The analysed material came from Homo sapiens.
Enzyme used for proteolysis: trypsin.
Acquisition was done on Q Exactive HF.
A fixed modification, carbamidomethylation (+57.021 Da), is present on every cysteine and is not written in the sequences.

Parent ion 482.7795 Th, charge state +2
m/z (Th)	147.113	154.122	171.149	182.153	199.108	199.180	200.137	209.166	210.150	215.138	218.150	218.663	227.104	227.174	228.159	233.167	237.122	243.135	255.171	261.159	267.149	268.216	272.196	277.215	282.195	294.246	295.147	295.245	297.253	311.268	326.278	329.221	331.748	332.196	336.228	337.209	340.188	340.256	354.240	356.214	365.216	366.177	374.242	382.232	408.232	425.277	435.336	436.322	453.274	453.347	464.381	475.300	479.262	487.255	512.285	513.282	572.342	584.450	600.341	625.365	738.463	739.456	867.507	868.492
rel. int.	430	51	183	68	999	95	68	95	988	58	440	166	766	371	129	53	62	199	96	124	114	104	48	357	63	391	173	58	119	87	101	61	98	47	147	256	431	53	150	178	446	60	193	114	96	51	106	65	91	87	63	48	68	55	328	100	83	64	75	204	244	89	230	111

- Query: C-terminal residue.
  Lysine (K)

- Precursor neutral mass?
  M = (m/z − 1.00728) × 2 = 963.544 Da.

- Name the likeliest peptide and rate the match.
  - PELLFFAK (prob. 99%)

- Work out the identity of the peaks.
  y1 147.113 | y2 218.150 | y3 365.216 | y4 512.285 | y5 625.365 | y6 738.463 | y7 867.507 | b2 227.104 | b3 340.188 | b4 453.274 | b5 600.341 | a2 199.108 | a4 425.277 | a5 572.342 | int LL-CO 199.180 | int EL-CO 215.138 | int LL 227.174 | int LF-CO 233.167 | int EL 243.135 | int LF 261.159 | int FF-CO 267.149 | int FF 295.147 | int LLF 374.242 | int LFF 408.232

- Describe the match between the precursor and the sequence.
  Computed m/z 482.7788, giving +1.5 ppm error.

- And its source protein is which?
  Albumin (ALB, P02768), residues 176 to 183.

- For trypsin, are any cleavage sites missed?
  None.

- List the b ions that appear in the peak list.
  b2, b3, b4 and b5.